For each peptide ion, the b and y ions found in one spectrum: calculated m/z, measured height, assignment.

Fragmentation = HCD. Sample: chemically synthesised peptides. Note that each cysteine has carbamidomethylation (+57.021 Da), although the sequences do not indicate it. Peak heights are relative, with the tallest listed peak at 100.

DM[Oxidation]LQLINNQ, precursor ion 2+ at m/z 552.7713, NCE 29
147.076 87 y1
261.119 44 y2
263.070 70 b2
375.162 45 y3
376.154 41 b3
488.246 13 y4
504.212 68 b4
617.296 100 b5
729.389 3 y6
730.380 34 b6
842.473 3 y7
844.423 7 b7
958.466 5 b8

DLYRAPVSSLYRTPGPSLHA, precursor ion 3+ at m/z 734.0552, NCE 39
214.119 2 y4^2
227.114 100 y2
229.118 17 b2
310.164 4 b5^2
340.198 5 y3
358.690 3 b6^2
392.182 2 b3
468.257 2 y9^2
524.283 3 y5
548.283 15 b4
581.304 3 y6
619.320 16 b5
678.357 8 y7
711.380 16 b12^2
761.904 6 b13^2
791.423 3 y15^2
815.441 7 b7
838.941 28 b15^2
887.468 4 b16^2
902.473 5 b8
930.984 34 b17^2
987.526 11 b18^2
989.505 7 b9
1102.589 6 b10
1265.652 2 b11

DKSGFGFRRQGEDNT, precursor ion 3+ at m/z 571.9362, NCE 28
120.066 3 y1
234.108 1 y2
244.129 10 b2
331.161 3 b3
590.279 3 y10^2
663.813 1 y11^2
683.337 1 b12^2
692.324 18 y12^2
735.840 100 y13^2
740.850 7 b13^2
797.871 4 b14^2

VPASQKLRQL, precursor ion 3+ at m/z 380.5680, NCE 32
132.102 14 y1
197.128 6 b2
260.160 5 y2
329.224 5 y5^2
393.253 6 y6^2
416.262 67 y3
436.769 51 y7^2
472.288 72 y8^2
520.814 67 y9^2
529.346 100 y4
657.441 78 y5
785.499 31 y6
872.531 96 y7
943.568 63 y8